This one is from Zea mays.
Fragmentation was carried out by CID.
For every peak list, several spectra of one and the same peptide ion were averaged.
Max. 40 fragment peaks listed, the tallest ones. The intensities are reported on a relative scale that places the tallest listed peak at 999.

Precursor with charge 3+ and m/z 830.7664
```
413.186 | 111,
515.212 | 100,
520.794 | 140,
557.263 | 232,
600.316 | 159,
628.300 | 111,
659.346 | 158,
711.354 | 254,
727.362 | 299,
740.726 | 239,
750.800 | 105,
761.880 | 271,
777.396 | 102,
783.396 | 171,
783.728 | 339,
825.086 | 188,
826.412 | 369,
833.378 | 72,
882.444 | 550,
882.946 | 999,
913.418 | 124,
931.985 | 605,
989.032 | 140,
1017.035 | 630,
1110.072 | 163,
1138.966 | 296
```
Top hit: AAEWGLVLQTDEHTGRPQGVVAR
Reliability: 90%
Modified residues: none | Cleavages seen: 9 of 22 | Order taken from the database: L8-Q9, D11-H13, T14-R23
Ion assignments: b5 515.212 | y10^2 520.794 | b6 628.300 | y13^2 711.354 | b7 727.362 | y14^2 761.880 | y21^3 783.396 | y21^3 M+1 783.728 | precursor-NH3^3 825.086 | y16^2 882.444 | y16^2 M+1 882.946 | y17^2 931.985 | y19^2 1017.035 | y20^2 1110.072